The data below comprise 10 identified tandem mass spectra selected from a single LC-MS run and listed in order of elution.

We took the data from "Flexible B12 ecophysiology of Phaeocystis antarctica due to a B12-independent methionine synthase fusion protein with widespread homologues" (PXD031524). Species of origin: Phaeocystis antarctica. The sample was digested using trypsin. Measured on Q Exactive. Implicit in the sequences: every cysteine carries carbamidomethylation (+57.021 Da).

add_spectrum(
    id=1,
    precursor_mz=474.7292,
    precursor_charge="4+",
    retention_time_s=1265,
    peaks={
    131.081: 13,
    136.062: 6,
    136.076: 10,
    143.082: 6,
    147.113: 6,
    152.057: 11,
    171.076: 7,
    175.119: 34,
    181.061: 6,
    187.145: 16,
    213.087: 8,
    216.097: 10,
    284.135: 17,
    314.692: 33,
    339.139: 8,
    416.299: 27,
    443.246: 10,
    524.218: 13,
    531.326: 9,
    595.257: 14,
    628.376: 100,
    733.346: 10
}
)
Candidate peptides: {"SNHNAAQSAGNTDPDLKR": "probable, 90%"}
Calculated monoisotopic mass: 1894.8882 Da | Cleavages seen: 7 of 17 | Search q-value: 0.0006
Fragment assignments: 143.08 (int AA), 175.12 (y1), 213.09 (int DP), 216.10 (int QS), 314.69 (y5²⁺), 339.14 (b3), 416.30 (y3), 524.22 (b5), 531.33 (y4), 595.26 (b6), 628.38 (y5)

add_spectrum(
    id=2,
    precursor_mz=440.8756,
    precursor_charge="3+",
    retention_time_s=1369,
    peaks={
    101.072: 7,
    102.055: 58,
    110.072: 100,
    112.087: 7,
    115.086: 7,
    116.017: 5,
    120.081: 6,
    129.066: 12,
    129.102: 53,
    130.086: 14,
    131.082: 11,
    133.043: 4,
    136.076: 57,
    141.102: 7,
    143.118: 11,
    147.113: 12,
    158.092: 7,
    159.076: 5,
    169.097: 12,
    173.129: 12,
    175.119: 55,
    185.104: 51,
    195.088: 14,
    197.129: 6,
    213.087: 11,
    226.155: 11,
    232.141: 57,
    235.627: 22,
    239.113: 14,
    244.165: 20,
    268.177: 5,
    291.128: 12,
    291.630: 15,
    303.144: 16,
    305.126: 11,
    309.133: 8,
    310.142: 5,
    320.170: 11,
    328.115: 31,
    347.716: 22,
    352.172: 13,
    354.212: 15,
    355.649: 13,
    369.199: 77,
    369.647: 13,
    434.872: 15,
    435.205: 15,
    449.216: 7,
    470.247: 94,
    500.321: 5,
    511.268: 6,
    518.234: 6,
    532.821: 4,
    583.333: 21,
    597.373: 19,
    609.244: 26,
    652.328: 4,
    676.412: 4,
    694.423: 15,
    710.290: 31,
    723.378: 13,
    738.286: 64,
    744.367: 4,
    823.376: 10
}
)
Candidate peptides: {"YRECELTHGR": "confident, 99%"}
Calculated monoisotopic mass: 1319.6041 Da | Cleavages seen: 8 of 9 | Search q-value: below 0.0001
Fragment assignments: 102.06 (imm. E), 110.07 (imm. H), 112.09 (imm. R-NH3), 133.04 (imm. C(cam)), 136.08 (imm. Y), 158.09 (y1-NH3), 175.12 (y1), 185.10 (y3²⁺), 195.09 (int HG), 232.14 (y2), 235.63 (y4²⁺), 239.11 (int TH), 303.14 (b2-NH3), 305.13 (b4²⁺), 320.17 (b2), 352.17 (y3-NH3), 369.20 (y3), 369.65 (b5²⁺), 434.87 (precursor-H2O³⁺), 435.21 (precursor-NH3³⁺), 449.22 (b3), 470.25 (y4), 583.33 (y5), 609.24 (b4), 710.29 (a5), 738.29 (b5)

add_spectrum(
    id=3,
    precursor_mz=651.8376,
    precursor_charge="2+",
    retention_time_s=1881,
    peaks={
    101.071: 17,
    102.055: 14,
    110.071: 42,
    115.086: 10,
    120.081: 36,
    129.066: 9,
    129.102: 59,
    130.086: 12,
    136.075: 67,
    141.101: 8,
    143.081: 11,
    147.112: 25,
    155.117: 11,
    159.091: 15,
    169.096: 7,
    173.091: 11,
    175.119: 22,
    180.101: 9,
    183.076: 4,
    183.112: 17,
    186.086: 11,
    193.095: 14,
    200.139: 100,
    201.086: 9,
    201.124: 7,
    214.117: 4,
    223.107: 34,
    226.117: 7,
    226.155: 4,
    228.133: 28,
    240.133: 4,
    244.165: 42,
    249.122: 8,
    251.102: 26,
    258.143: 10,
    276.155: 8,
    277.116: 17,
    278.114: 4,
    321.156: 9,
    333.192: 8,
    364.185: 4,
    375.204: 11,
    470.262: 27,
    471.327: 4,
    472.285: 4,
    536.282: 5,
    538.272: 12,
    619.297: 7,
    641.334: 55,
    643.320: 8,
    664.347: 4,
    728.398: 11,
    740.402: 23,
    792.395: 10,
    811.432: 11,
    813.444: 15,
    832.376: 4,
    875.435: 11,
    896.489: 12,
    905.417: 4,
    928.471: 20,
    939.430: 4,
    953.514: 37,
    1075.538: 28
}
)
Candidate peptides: {"NLFDGSAKPEPK": "confident, 99%"}
Calculated monoisotopic mass: 1301.6616 Da | Cleavages seen: 6 of 11 | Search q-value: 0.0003 | Protein's organism: Phaeocystis antarctica
Fragment assignments: 102.06 (imm. E), 120.08 (imm. F), 129.10 (y1-H2O), 130.09 (y1-NH3), 147.11 (y1), 200.14 (a2), 226.16 (y2-H2O), 228.13 (b2), 244.17 (y2), 375.20 (b3), 470.26 (y4), 538.27 (y10²⁺), 643.32 (precursor-NH3²⁺), 813.44 (y8), 928.47 (y9), 1075.54 (y10)

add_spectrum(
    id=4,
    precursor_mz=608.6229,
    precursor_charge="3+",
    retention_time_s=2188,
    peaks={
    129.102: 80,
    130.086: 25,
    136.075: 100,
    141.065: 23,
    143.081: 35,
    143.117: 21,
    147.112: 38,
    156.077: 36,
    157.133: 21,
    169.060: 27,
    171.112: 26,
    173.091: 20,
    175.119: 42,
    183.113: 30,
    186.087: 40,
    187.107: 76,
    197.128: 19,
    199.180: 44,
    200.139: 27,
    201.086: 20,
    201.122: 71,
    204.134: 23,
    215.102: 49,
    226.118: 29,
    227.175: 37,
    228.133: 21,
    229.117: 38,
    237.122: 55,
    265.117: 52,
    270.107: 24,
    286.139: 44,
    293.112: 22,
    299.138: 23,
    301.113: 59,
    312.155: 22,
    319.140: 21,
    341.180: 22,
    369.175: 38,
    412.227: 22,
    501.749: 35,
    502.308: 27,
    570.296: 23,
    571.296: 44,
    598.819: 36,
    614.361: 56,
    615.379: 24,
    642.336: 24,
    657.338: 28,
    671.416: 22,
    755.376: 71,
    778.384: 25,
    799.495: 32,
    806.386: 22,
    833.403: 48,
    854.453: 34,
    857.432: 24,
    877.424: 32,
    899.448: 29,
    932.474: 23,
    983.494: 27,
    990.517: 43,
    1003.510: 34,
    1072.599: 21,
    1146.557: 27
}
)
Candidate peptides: {"ANDITYYEVGQGTHAGK": "confident, 99%"}
Calculated monoisotopic mass: 1822.8486 Da | Cleavages seen: 10 of 16 | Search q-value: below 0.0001 | Protein's organism: Phaeocystis antarctica
Fragment assignments: 129.10 (y1-H2O), 130.09 (y1-NH3), 136.08 (imm. Y), 147.11 (y1), 169.06 (b2-NH3), 186.09 (b2), 187.11 (y2-NH3), 204.13 (y2), 286.14 (int EVG), 301.11 (b3), 412.23 (y4), 570.30 (y6), 755.38 (y8), 854.45 (y9), 983.49 (y10), 1146.56 (y11)

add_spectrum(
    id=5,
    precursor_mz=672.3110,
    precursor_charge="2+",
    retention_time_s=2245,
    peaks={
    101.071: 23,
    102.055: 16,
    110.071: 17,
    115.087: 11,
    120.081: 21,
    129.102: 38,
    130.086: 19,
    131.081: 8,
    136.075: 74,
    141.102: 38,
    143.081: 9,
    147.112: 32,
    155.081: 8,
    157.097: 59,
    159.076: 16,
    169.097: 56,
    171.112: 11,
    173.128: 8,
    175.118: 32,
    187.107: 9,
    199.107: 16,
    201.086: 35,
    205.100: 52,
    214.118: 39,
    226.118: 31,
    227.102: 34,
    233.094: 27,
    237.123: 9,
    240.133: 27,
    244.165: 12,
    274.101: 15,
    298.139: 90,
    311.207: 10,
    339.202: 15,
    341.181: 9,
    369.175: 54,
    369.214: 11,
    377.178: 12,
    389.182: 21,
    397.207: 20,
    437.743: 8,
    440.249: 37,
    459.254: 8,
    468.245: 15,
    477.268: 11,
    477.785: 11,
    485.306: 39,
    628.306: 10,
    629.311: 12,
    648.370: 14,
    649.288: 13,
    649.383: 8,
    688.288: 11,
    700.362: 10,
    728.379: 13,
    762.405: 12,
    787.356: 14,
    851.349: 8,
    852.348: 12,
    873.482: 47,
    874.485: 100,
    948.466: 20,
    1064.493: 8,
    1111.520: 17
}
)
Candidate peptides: {"TMYGELGDASATK": "probable, 90%"}
Calculated monoisotopic mass: 1342.6075 Da | Cleavages seen: 5 of 12 | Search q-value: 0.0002 | Protein's organism: Phaeocystis antarctica
Fragment assignments: 102.06 (imm. E), 129.10 (y1-H2O), 130.09 (y1-NH3), 136.08 (imm. Y), 147.11 (y1), 205.10 (a2), 233.09 (b2), 459.25 (y5-H2O), 477.27 (y5), 762.41 (y8), 948.47 (y10), 1111.52 (y11)

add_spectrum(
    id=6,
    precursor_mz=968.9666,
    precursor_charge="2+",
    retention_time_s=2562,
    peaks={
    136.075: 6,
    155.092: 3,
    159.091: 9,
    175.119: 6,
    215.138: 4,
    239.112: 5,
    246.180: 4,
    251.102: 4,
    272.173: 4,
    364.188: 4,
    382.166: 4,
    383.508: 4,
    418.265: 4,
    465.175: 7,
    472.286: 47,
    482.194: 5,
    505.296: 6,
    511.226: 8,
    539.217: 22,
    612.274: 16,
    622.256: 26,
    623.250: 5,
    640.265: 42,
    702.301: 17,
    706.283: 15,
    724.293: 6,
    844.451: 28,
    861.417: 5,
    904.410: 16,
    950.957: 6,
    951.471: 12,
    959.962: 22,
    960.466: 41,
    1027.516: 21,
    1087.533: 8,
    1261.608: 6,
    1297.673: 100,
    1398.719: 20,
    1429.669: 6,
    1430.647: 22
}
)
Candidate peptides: {"GTGGEHTPIGADGTVDISPR": "probable, 90%"}
Calculated monoisotopic mass: 1935.9286 Da | Cleavages seen: 8 of 19 | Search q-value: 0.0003 | Protein's organism: Phaeocystis antarctica
Fragment assignments: 175.12 (y1), 239.11 (int HT), 272.17 (y2), 472.29 (y4), 511.23 (a6), 539.22 (b6), 612.27 (a7), 622.26 (b7-H2O), 640.27 (b7), 844.45 (y8), 861.42 (y17²⁺), 959.96 (precursor-H2O²⁺), 960.47 (precursor-NH3²⁺), 1087.53 (y11), 1297.67 (y13), 1398.72 (y14)

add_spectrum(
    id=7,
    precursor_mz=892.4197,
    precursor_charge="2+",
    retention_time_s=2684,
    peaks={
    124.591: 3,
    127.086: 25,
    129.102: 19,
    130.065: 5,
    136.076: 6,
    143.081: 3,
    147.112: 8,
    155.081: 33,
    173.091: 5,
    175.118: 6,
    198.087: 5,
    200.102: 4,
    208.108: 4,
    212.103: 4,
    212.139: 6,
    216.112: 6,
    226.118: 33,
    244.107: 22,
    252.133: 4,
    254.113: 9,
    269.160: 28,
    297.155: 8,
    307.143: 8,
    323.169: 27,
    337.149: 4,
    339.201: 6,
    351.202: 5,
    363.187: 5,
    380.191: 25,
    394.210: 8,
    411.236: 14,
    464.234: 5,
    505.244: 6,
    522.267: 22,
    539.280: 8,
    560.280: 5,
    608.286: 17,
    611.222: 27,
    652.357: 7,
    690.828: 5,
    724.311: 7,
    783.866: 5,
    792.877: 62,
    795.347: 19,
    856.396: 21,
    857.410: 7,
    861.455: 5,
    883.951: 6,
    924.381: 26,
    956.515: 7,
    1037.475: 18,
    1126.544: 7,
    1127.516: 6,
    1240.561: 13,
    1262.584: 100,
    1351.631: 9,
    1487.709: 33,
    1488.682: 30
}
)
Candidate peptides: {"GWATQNGNVTFSGTSEK": "probable, 90%"}
Calculated monoisotopic mass: 1782.8173 Da | Cleavages seen: 8 of 16 | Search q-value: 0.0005 | Protein's organism: Phaeocystis antarctica
Fragment assignments: 129.10 (y1-H2O), 147.11 (y1), 216.11 (a2), 244.11 (b2), 363.19 (y3), 464.23 (y4), 608.29 (y6), 856.40 (y8), 1126.54 (y11), 1240.56 (y12), 1351.63 (y13-NH3)

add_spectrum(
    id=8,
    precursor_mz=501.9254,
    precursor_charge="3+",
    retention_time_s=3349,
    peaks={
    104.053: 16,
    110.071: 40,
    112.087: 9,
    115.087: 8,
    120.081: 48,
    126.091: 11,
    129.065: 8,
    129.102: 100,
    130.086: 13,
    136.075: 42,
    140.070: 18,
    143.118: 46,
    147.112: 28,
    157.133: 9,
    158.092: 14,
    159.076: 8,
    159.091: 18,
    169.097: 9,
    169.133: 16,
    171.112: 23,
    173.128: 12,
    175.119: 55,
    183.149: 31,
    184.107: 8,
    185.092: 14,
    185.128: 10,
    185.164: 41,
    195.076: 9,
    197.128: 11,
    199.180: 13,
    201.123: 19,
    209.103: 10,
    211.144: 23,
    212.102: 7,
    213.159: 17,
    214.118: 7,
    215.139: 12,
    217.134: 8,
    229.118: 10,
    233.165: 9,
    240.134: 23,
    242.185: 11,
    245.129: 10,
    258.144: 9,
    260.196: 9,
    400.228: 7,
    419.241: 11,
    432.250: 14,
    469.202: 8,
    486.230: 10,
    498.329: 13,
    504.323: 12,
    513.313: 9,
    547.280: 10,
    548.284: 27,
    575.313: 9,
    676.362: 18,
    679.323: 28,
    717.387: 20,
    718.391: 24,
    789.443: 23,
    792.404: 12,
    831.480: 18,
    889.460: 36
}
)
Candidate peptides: {"QTGAEKPLMEIMR": "confident, 99%"}
Calculated monoisotopic mass: 1502.7585 Da | Cleavages seen: 6 of 12 | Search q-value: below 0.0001
Fragment assignments: 104.05 (imm. M), 112.09 (imm. R-NH3), 158.09 (y1-NH3), 175.12 (y1), 212.10 (b2-H2O), 419.24 (y3), 469.20 (b5-H2O), 548.28 (y4), 679.32 (y5), 792.40 (y6), 889.46 (y7)

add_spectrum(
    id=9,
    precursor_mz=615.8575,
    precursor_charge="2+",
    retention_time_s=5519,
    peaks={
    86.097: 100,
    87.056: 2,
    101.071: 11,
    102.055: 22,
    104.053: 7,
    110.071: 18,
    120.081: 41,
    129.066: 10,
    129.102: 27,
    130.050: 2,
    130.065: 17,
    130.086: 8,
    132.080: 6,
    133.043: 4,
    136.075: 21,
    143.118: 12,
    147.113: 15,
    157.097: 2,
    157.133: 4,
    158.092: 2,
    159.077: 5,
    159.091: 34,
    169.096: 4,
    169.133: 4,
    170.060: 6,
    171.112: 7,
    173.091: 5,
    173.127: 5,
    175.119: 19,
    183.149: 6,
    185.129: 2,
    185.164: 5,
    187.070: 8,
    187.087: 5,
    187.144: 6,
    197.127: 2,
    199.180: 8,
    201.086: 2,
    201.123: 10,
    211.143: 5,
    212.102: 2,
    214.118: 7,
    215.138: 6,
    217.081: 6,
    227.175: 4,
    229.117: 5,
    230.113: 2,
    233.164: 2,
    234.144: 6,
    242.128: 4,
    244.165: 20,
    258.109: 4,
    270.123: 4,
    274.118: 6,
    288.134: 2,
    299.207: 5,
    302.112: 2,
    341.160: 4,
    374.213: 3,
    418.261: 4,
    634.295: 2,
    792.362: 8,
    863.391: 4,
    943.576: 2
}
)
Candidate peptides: {"WTAVELLALSK": "probable, 90%"}
Calculated monoisotopic mass: 1229.7020 Da | Cleavages seen: 4 of 10 | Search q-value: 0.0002
Fragment assignments: 86.10 (imm. L/I), 102.06 (imm. E), 129.10 (y1-H2O), 130.09 (y1-NH3), 147.11 (y1), 159.09 (imm. W), 234.14 (y2), 270.12 (b2-H2O), 288.13 (b2), 341.16 (b3-H2O), 418.26 (y4), 943.58 (y9)

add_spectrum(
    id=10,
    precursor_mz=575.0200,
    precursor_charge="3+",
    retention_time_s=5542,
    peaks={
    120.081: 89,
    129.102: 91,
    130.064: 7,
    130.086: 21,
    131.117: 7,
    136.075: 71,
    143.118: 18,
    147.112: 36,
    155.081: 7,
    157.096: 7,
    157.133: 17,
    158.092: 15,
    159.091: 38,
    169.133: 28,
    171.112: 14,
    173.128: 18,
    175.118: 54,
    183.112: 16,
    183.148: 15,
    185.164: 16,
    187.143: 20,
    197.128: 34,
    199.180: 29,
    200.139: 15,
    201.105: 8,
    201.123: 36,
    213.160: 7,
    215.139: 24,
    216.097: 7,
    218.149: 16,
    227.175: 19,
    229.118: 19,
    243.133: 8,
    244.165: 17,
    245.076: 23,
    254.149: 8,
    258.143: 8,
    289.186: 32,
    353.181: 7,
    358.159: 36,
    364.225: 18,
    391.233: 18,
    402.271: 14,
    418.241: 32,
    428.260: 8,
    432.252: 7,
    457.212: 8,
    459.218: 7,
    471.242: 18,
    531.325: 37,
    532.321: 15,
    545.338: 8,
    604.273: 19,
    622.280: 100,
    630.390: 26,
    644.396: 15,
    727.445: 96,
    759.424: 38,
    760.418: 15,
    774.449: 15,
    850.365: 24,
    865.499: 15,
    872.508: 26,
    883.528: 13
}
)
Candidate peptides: {"KLPSSVGLTLPVIGSVR": "probable, 90%"}
Calculated monoisotopic mass: 1722.0404 Da | Cleavages seen: 7 of 16 | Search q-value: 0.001 | Protein's organism: Phaeocystis antarctica
Fragment assignments: 158.09 (y1-NH3), 175.12 (y1), 258.14 (int IGS), 364.23 (y7²⁺), 418.24 (y4), 531.33 (y5), 532.32 (y16³⁺), 630.39 (y6), 727.45 (y7), 883.53 (b9)